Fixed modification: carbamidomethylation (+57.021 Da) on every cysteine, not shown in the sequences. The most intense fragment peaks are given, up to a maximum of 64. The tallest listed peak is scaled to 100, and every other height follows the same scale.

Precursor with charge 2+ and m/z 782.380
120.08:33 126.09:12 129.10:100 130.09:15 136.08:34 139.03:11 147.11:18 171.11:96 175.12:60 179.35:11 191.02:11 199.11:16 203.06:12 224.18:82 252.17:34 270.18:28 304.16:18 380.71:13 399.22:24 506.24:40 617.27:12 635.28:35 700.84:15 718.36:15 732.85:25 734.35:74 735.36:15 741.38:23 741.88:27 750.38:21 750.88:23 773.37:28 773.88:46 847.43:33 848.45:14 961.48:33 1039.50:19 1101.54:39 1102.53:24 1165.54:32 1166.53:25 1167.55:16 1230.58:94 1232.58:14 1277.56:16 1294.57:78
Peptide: [+42.0106]-VKEGM[+15.9949]NIVEAMER, 0.90
Calculated monoisotopic mass: 1562.7433 Da
Share of listed intensity explained: 52%
Backbone bonds with an ion: 9 of 12
Neutral mass: 1562.745 Da
Ions assigned: y1 (175.12), b2-H2O (252.17), b2 (270.18), y2 (304.16), b3 (399.22), y4 (506.24), y5-H2O (617.27), y5 (635.28), y6 (734.35), precursor-CH4SO++ (750.38), precursor-CH4SO++ isotope (750.88), precursor-H2O++ (773.37), precursor-H2O++ isotope (773.88), y7 (847.43), y8 (961.48), y10-CH4SO (1101.54), y10 (1165.54), y11-CH4SO (1230.58), y11-NH3 (1277.56), y11 (1294.57)

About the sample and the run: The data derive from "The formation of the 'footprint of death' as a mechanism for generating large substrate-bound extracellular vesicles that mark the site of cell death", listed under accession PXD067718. Sample organism: Homo sapiens. Recorded for this sample: strain: A431; treatment: BH3-mimetic cocktail (ABT-737 plus S63845); dose: 2.5 µM ABT-737, 0.5 µM S63845. Digestion enzyme: trypsin. The measurements used Orbitrap Eclipse as the mass spectrometer and HCD for fragmentation.